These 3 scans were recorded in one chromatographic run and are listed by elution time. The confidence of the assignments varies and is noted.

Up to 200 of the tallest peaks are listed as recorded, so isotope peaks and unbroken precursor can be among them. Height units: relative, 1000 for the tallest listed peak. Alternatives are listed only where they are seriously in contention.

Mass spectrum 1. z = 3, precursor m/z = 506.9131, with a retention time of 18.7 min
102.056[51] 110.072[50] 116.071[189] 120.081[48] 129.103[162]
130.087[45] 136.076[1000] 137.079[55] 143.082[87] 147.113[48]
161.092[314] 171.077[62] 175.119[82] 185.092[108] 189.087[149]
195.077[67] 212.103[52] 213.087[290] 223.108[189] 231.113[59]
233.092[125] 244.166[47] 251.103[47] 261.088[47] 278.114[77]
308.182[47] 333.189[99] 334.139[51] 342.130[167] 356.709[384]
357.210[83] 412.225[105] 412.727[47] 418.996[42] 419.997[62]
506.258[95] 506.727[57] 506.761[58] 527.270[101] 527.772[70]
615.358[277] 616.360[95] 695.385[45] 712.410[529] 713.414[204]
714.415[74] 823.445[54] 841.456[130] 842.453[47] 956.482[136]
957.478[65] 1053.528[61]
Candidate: TSYNPDEPPK[+57.0215]TGR (75%)
Peaks accounted for:
Imm-Y: 136.076
y6: 712.410
y6^2: 356.709
a2: 161.092
PD internal: 213.087
y5: 615.358
y6 13C: 713.414
SY-CO internal: 223.108
PDE internal: 342.130
b2: 189.087
y8: 956.482
y7: 841.456
SY-H2O internal: 233.092
PD-CO internal: 185.092
y7-H2O^2: 412.225
y9^2: 527.270
y3: 333.189
y5 13C: 616.360
y6^2 13C: 357.210
y1: 175.119
YN internal: 278.114
y6 13C2: 714.415
y9^2 13C: 527.772
y8 13C: 957.478
b2-H2O: 171.077
y9: 1053.528
Imm-Y 13C: 137.079
y7-H2O: 823.445
NP internal: 212.103
Imm-E: 102.056
b3-H2O: 334.139
SY internal: 251.103
y7-H2O^2 13C: 412.727
y5^2: 308.182
y7 13C: 842.453
y6-NH3: 695.385

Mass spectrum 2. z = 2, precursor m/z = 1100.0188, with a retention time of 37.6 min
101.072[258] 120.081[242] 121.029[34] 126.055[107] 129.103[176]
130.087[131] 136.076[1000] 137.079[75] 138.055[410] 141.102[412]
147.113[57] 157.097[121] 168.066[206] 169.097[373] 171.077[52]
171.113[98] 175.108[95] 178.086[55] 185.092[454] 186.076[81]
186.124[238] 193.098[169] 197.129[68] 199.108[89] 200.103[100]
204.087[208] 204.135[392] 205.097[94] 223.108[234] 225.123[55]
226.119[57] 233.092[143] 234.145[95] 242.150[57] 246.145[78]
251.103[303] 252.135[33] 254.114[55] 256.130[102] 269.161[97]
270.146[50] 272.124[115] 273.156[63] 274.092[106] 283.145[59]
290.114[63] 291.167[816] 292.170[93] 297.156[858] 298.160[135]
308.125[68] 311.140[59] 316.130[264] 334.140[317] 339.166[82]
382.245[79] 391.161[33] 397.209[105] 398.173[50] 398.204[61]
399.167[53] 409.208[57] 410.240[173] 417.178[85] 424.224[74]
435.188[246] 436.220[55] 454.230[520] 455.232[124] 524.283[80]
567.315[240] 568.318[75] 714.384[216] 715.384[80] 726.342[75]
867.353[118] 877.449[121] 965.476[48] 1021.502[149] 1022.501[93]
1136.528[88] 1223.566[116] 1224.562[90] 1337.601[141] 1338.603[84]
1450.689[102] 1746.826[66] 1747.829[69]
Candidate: not identified

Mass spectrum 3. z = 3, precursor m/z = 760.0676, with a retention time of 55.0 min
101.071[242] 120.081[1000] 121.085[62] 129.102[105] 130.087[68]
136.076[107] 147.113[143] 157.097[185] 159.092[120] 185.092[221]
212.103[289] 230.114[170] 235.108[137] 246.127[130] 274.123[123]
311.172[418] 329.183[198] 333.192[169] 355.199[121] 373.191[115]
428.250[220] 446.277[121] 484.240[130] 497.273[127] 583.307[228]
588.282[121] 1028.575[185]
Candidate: [+57.0215]-ATVVC[+57.0215]LISDFSPSGLEVIWK (40%)
Peaks accounted for:
Imm-F: 120.081
b3-H2O: 311.172
b2-H2O: 212.103
a1: 101.071
PSGLEV internal: 583.307
SP internal: 185.092
b4: 428.250
b3: 329.183
SP-CO internal: 157.097
y9: 1028.575
b2: 230.114
y2: 333.192
y1: 147.113
FS internal: 235.108
C[+57.0215]L-CO internal: 246.127
PSGLE internal: 484.240
C[+57.0215]L internal: 274.123
y3: 446.277
PSGL internal: 355.199
b5: 588.282
Imm-W: 159.092
VC[+57.0215]L internal: 373.191
y1-H2O: 129.102
y1-NH3: 130.087
Imm-F 13C: 121.085

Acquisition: The sample derives from Equus caballus. Conditions of this sample: material: synovial fluid; extract: native (no depletion). The protease here was trypsin. Run on Q Exactive.